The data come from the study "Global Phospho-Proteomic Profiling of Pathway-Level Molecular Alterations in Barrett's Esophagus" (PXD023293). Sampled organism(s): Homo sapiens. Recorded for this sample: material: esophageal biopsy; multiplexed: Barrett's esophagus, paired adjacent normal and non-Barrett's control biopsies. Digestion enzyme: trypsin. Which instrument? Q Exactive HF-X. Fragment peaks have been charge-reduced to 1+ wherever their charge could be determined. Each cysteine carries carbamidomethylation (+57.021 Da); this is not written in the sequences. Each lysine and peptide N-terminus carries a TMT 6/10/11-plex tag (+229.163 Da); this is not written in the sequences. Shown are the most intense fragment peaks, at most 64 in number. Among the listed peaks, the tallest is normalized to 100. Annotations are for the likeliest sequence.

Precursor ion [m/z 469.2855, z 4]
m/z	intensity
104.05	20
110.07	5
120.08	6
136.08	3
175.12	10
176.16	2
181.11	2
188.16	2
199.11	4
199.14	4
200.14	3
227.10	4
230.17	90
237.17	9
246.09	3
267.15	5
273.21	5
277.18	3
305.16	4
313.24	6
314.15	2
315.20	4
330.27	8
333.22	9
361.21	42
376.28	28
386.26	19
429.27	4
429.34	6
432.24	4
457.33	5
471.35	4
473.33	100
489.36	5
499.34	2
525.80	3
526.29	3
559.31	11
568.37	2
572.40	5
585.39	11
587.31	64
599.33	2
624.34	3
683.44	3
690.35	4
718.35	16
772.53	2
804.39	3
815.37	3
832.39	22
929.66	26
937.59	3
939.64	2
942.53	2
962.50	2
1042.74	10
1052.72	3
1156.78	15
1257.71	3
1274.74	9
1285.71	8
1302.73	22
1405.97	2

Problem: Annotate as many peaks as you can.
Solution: 376.28 [y1 +K], 473.33 [y2 +P], 237.17 [y2 2+], 572.40 [y3 +V], 929.66 [y4 +K], 1042.74 [y5 +I], 1156.78 [y6 +N], 361.21 [b1 +M], 587.31 [b3 +PE], 718.35 [b4 +M], 832.39 [b5 +N], 1302.73 [b7 +IK], 815.37 [b5-NH3], 1285.71 [b7-NH3], 333.22 [a1], 559.31 [a3], 690.35 [a4], 804.39 [a5], 1274.74 [a7], 199.11 [internal-PE-CO], 227.10 [internal-PE], 246.09 [internal-MN], 429.34 [internal-KV-CO], 457.33 [internal-KV], 471.35 [internal-IK], 585.39 [internal-NIK], 942.53 [internal-PEMNIK], 104.05 [Imm-M], 230.17 [tag ion]

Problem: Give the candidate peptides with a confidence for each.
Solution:
* MPEMNIKVPK - 99%